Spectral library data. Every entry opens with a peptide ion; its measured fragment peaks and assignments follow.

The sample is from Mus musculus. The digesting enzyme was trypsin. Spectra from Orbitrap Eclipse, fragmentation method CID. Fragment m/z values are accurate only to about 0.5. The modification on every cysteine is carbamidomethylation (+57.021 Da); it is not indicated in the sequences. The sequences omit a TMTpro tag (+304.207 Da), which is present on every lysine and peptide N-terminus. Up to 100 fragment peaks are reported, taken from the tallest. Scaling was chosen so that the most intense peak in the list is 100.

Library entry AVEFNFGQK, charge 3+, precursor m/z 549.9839
262.1 4
281.4 8
290.2 7
318.6 6
333.0 3
342.7 6
346.3 3
354.5 3
363.8 4
376.2 8
384.0 6
386.2 4
388.3 7
392.3 22 y4++
395.8 4
401.4 5
406.8 3
408.4 25
420.3 5
427.4 4
433.3 19 b5++ or y1-H2O
435.9 4
437.4 5
438.7 3
442.5 3
446.4 15
447.6 6
449.4 12 y5++
450.3 5
451.5 100 y1
452.9 6
453.7 3
454.8 19
475.2 6
476.3 18
484.7 5
490.4 3
492.1 4
492.9 19
493.5 6
497.6 3
498.4 6
499.0 3
499.7 8
502.6 20
505.7 18
506.9 98 b6++
507.7 5
508.4 66
509.6 3
513.2 6
514.5 33
515.9 3
517.5 14
519.5 3
522.5 12
523.3 4
527.0 15
528.4 5
531.9 3
532.7 5
535.4 44 b7++
536.4 3
538.3 44
539.3 3
540.1 3
540.8 9
541.4 9
544.2 3
562.1 6
564.5 3
570.7 8
577.4 4
579.6 18 y2
582.5 5
590.5 13 b8-H2O++
599.5 33 b8++
604.4 15 b3
608.0 7
619.6 10 y3-NH3
633.5 31
636.6 55 y3
656.9 9
657.8 12
693.4 9
699.4 5
702.5 9
714.0 14
724.3 3
726.6 10
745.3 3
748.5 3
751.4 13 b4
757.6 4
783.7 5 y4
865.6 43 b5
866.6 6 b5 isotope
906.6 4
1012.5 5 b6
1069.6 6 b7
Confidence: very high

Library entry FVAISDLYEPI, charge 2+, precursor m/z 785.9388
229.2 15 y2
262.2 6
314.4 5
358.2 17 y3
400.3 4
460.2 7
470.2 8
551.8 3
583.3 7
594.5 3 a3
607.5 23
608.2 12
625.1 20
634.4 5 y5
672.3 6
685.5 13
701.2 10
720.4 5
721.5 7
744.6 8
750.6 6
751.3 3
765.2 6
768.5 13
769.8 5
770.4 11
778.6 6
797.8 9
818.0 6
818.7 12
822.5 2 b5
868.9 7
884.5 3
885.0 18
937.7 11 b6
944.1 4
960.6 11
1020.9 3
1050.2 4
1050.6 22 b7
1063.5 8
1067.3 7
1097.6 6
1099.2 3
1108.4 5
1114.8 6
1207.8 10
1213.5 12
1214.9 8
1328.0 7
1342.7 100 b9
1343.4 22
1417.9 6
Confidence: very high

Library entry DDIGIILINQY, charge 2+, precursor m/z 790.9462
243.2 2
292.1 3
293.1 1
310.2 5 y2
356.3 2
389.1 2
390.1 2
406.2 2
407.2 6 y3-NH3
424.3 28 y3
451.4 8
452.3 1
466.4 10
469.0 1
469.7 2
475.3 2
520.0 2
522.9 24
537.4 7 y4
562.3 3
563.1 1
565.3 3
579.4 32
580.4 29
599.3 1
611.5 1
622.8 2
633.3 3
633.8 2
636.6 4
648.6 5
650.5 22 y5
675.5 1
676.3 1
682.8 1
689.2 3
691.3 2
691.9 2
693.5 4
696.4 10
700.5 58
701.3 3
705.3 2
708.3 2
728.9 1
733.5 2
735.1 5
739.0 1
740.3 1
744.1 1
746.6 6 y6-NH3
747.6 1 y6-NH3 isotope
752.8 17
753.6 2
759.4 2
762.5 1
763.7 17 y6
773.3 3
773.8 4
775.1 1
776.4 2
776.8 1
778.7 1
779.4 3
780.3 3
782.3 11 parent-H2O++
817.3 1
818.6 24 b5
819.4 2 b5 isotope
820.2 3
822.1 8
830.9 4
831.5 3
838.5 1
847.1 1
867.4 4
871.4 2
876.4 1
878.4 2
887.6 23
889.1 1
896.5 3
902.5 2
903.6 21 a6
904.8 11
905.7 4
931.6 48 b6
932.6 2 b6 isotope
933.5 4 y8
944.8 2
961.0 4
1018.5 2
1044.7 37 b7
1045.6 2 b7 isotope
1049.4 1
1156.6 1
1157.8 100 b8
1271.7 13 b9
1272.5 2
1504.8 2
Confidence: very high

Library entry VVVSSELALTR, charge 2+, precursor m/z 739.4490
230.2 3
305.2 7
376.4 13 a1
388.4 3
389.2 2
404.4 45 b1
405.2 2 b1 isotope
420.2 2
444.3 3
451.5 3
452.4 3
453.3 3
460.3 3 y4
489.5 3
503.5 19 b2
508.6 3
510.0 6
517.5 25
531.7 2
539.6 3
548.3 2
549.6 2
573.5 11 y5
587.0 2
602.4 9 b3
622.4 4
623.0 2
644.3 2
645.4 4
689.6 5 b4
690.6 2 b4 isotope
695.6 4
696.5 3
702.6 3 y6
704.6 6
706.0 2
707.4 2
708.5 3
717.3 4
718.1 6
718.9 4
719.5 3
721.4 3
721.9 3
723.6 2
730.7 28 parent-H2O++
776.0 3
776.7 4 b5
782.2 4
789.5 4 y7
812.4 2
834.7 3
835.5 2
856.9 2
863.4 2
876.5 18 y8
877.5 3 y8 isotope
883.6 2
887.6 4 b6-H2O
905.7 14 b6
906.6 3 b6 isotope
916.7 3
934.1 2
944.8 4
958.4 2
961.6 51
962.6 6
970.7 3
975.7 24 y9
993.9 2
1003.3 2
1016.3 4
1018.7 6 b7
1020.3 2
1021.0 2
1028.0 2
1029.3 7
1030.5 11
1031.7 3
1074.7 100 y10
1075.6 7 y10 isotope
1089.7 11 b8
1090.5 2 b8 isotope
1173.7 6
1202.7 2 b9
1245.8 5
1246.9 6
1248.7 15
1249.4 2
1302.7 2
1303.8 5 b10
1316.8 36
1317.8 16
1318.7 28
1319.8 65
1320.8 35
1321.9 30
1322.9 28
1324.0 27
1347.8 6
Confidence: very high